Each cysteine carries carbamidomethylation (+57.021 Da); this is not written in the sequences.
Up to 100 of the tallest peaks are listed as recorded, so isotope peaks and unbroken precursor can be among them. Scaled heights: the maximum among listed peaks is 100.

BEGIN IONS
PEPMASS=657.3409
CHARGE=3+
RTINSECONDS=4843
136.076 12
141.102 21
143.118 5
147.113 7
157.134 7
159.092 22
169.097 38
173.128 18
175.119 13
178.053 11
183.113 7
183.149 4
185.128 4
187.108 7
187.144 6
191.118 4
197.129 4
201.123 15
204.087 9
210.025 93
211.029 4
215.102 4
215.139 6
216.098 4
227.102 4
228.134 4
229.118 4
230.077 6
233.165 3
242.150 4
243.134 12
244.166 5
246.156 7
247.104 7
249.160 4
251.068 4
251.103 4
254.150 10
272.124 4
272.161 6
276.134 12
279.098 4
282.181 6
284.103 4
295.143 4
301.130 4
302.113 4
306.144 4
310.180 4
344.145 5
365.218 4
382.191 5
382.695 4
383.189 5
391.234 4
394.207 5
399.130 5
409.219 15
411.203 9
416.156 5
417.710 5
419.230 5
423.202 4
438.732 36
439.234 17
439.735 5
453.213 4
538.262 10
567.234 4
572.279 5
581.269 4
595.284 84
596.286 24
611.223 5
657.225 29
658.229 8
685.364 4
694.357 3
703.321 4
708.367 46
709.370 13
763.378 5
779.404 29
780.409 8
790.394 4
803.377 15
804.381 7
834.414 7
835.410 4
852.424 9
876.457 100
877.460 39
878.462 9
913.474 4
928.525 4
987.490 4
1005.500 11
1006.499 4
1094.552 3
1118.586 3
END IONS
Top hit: LSAFFQSALEPAIGEYAR
P(correct): 99%
Other candidates: -
PTMs: none; Precursor mass error: +3.2 ppm; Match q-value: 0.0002; Protein: Arachidonate 5-lipoxygenase (PLOB_00035585, A0ABN8N1B6); Residues: 122-139; Species: Porites lobata; Precursor neutral mass: 1969.001 Da; Order not shown by the fragments: L1-S2, F5-Q6, S7-A8
Peak identities: 876.457 [y8], 595.284 [y5], 708.367 [y6], 877.460 [y8 isotope], 169.097 [PA internal], 438.732 [y8^2+], 779.404 [y7], 596.286 [y5 isotope], 141.102 [PA-28 internal], 173.128 [a2], 439.234 [y8^2+ isotope], 409.219 [y3], 201.123 [b2], 175.119 [y1], 709.370 [y6 isotope], 136.076 [Imm-Y], 276.134 [FQ internal], 243.134 [LE internal], 1005.500 [y9], 538.262 [y4], 254.150 [b3-18], 878.462 [y8 2nd isotope], 852.424 [b8], 780.409 [y7 isotope], 246.156 [y2], 834.414 [b8-18], 183.113 [b2-18], 157.134 [AL-28 internal], 272.161 [b3], 282.181 [PAI internal], 215.139 [LE-28 internal], 419.230 [b4], 244.166 [a3], 763.378 [b7-18], 439.735 [y8^2+ 2nd isotope], 295.143 [FF internal], 306.144 [SAF internal], 227.102 [EP internal], 185.128 [AL internal], 1006.499 [y9 isotope], 216.098 [QS internal], 391.234 [a4], 423.202 [FFQ internal], 835.410 [b8-18 isotope], 453.213 [SAFF internal], 987.490 [y9-18], 242.150 [AIG internal], 1094.552 [b10], 1118.586 [y10], 694.357 [b6]

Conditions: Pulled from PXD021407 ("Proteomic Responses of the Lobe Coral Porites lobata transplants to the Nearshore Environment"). The analysed material came from Porites lobata. Conditions of this sample: material: coral fragment; extract: host S9 post-mitochondrial protein fraction, tryptic digest. Digestion enzyme: trypsin. Acquisition details: instrument Q Exactive, fragmentation HCD.